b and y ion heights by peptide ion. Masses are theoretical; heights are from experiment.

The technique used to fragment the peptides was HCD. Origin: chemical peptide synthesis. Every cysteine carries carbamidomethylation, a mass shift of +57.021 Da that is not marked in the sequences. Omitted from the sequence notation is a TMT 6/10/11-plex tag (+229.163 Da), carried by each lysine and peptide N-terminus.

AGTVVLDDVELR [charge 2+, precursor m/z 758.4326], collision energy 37
175.119 (69) y1, 288.203 (100) y2
301.207 (33) b1, 358.229 (16) b2
417.246 (7) y3, 459.276 (38) b3
516.314 (95) y4, 558.345 (60) b4
631.341 (68) y5, 657.413 (66) b5
746.368 (9) y6, 770.497 (17) b6
859.452 (12) y7, 885.524 (34) b7
958.520 (16) y8, 1000.551 (69) b8
1057.589 (9) y9, 1099.620 (12) b9
1158.636 (5) y10, 1215.658 (19) y11
1228.662 (18) b10, 1341.746 (9) b11

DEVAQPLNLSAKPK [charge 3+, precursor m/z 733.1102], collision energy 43
345.197 (32) b1, 376.276 (23) y1
415.797 (3) y3^2, 451.315 (5) y4^2
473.328 (100) y2, 474.240 (69) b2
494.831 (7) y5^2, 551.373 (7) y6^2
573.308 (65) b3, 608.395 (3) y7^2
644.345 (73) b4, 713.463 (11) y9^2
772.404 (75) b5, 830.586 (6) y3
863.001 (3) b12^2, 869.457 (3) b6
901.624 (5) y4, 982.541 (4) b7
988.656 (10) y5, 1096.584 (4) b8
1209.668 (2) b9, 1215.782 (4) y7
1425.919 (2) y9

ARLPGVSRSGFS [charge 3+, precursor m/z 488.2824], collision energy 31
106.050 (38) y1, 229.158 (100) b2^2
253.118 (16) y2, 285.700 (29) b3^2
301.207 (6) b1, 334.226 (5) b4^2
362.737 (6) b5^2, 447.227 (62) y9^2
455.787 (6) b7^2, 457.308 (5) b2
503.769 (5) y10^2, 533.838 (3) b8^2
553.273 (6) y5, 640.305 (36) y6
739.373 (13) y7, 796.395 (24) y8
893.448 (35) y9, 1006.532 (3) y10

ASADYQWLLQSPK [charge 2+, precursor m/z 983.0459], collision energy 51
301.207 (28) b1, 376.276 (14) y1
388.239 (24) b2, 459.276 (12) b3
473.328 (16) y2, 560.361 (2) y3
574.303 (100) b4, 737.367 (15) b5
865.425 (14) b6, 1051.505 (1) b7

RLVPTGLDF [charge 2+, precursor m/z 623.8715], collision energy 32
166.086 (7) y1, 281.113 (10) y2
348.242 (1) b4^2, 398.766 (2) b5^2
427.276 (6) b6^2, 483.819 (10) b7^2
541.332 (100) b8^2, 598.424 (2) b3
649.319 (4) y6, 796.524 (2) b5
853.546 (6) b6, 966.630 (6) b7
1081.657 (4) b8

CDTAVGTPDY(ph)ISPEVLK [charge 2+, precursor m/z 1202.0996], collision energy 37
376.276 (100) y1, 390.201 (23) b1
489.360 (54) y2, 505.228 (79) b2
588.428 (30) y3, 606.275 (46) b3
677.313 (91) b4, 776.381 (71) b5
814.524 (68) y5, 833.402 (39) b6
901.556 (32) y6, 934.450 (39) b7
1014.640 (8) y7, 1146.530 (16) b9
1257.669 (9) y8, 1469.749 (15) y10

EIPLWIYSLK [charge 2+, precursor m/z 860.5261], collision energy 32
359.213 (67) b1, 376.276 (71) y1
472.297 (100) b2, 489.360 (31) y2
569.350 (6) b3, 576.392 (24) y3
624.881 (3) y8^2, 681.423 (3) y9^2
682.434 (20) b4, 739.455 (38) y4
852.539 (30) y5, 868.513 (23) b5
981.597 (16) b6, 1038.619 (20) y6
1144.660 (9) b7, 1151.703 (6) y7
1231.692 (13) b8, 1248.755 (90) y8
1344.776 (10) b9, 1361.839 (14) y9

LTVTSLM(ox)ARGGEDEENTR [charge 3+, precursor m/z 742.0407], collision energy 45
175.119 (100) y1, 276.167 (24) y2
343.254 (78) b1, 390.210 (42) y3
444.302 (88) b2, 519.252 (39) y4
543.370 (54) b3, 581.758 (4) y10^2
617.276 (16) y11^2, 644.418 (51) b4
648.295 (88) y5, 731.450 (63) b5
763.322 (27) y6, 788.914 (3) b13^2
844.534 (15) b6, 892.364 (8) y7
949.386 (19) y8, 1006.407 (62) y9

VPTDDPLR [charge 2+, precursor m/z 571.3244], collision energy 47
175.119 (81) y1, 288.203 (4) y2
329.239 (41) b1, 385.256 (100) y3
500.283 (4) y4, 527.339 (1) b3
642.366 (4) b4, 757.393 (7) b5
813.410 (3) y7

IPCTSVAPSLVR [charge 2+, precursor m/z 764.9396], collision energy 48
175.119 (100) y1, 274.187 (14) y2
343.254 (93) b1, 387.271 (9) y3
474.303 (5) y4, 571.356 (30) y5
600.338 (7) b3, 642.393 (20) y6
701.385 (4) b4, 741.462 (8) y7
788.417 (15) b5, 828.494 (13) y8
887.486 (5) b6, 929.541 (12) y9
958.523 (5) b7, 1089.572 (7) y10
1142.608 (4) b9, 1186.625 (29) y11

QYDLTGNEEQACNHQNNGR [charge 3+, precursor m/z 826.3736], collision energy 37
175.119 (23) y1, 232.140 (12) y2
346.183 (15) y3, 358.229 (29) b1
363.176 (15) y6^2, 460.226 (35) y4
500.212 (13) y8^2, 521.292 (15) b2
535.731 (6) y9^2, 588.285 (51) y5
636.319 (100) b3, 725.344 (35) y6
749.403 (59) b4, 839.387 (30) y7
850.451 (47) b5, 907.472 (40) b6
999.417 (42) y8, 1021.515 (32) b7
1070.454 (43) y9, 1150.558 (25) b8
1198.513 (17) y10, 1279.600 (20) b9
1327.556 (13) y11, 1478.696 (11) b11